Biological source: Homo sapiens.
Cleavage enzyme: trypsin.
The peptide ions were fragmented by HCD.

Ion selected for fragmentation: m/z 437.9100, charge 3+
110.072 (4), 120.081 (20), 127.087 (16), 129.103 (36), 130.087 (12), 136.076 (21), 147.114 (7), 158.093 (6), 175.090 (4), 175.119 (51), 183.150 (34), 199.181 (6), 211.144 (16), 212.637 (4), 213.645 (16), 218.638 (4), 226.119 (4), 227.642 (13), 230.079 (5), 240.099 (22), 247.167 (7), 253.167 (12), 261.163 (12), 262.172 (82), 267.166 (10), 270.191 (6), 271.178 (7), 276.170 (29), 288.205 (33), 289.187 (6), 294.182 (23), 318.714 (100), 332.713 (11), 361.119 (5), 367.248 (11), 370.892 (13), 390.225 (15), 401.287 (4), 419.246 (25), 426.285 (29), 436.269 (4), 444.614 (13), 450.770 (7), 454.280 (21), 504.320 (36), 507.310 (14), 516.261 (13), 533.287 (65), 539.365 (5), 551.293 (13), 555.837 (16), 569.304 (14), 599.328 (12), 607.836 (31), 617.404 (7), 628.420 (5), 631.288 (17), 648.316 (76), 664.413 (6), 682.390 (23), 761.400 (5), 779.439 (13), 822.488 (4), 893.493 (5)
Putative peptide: PLRSPLDNMIR
Conf.: 90%
Mods: none
Calculated monoisotopic mass: 1310.7129 Da
Share of listed intensity explained: 52%
Protein match: Transcription factor ETV6 (ETV6, P41212)
Assigned peaks:
  175.119 y1
  288.205 y2
  419.246 y3
  533.287 y4
  648.316 y5
  761.400 y6
  551.293 y9 2+
  607.836 y10 2+
  211.144 b2
  367.248 b3
  454.280 b4
  227.642 b4 2+
  276.170 b5 2+
  664.413 b6
  332.713 b6 2+
  779.439 b7
  390.225 b7 2+
  893.493 b8
  569.304 b10 2+
  158.093 y1-NH3
  270.191 y2-H2O
  271.178 y2-NH3
  516.261 y4-NH3
  631.288 y5-NH3
  599.328 y10-NH3 2+
  436.269 b4-H2O
  218.638 b4-H2O 2+
  267.166 b5-H2O 2+
  183.150 a2
  426.285 a4
  230.079 internal DN
  361.119 internal DNM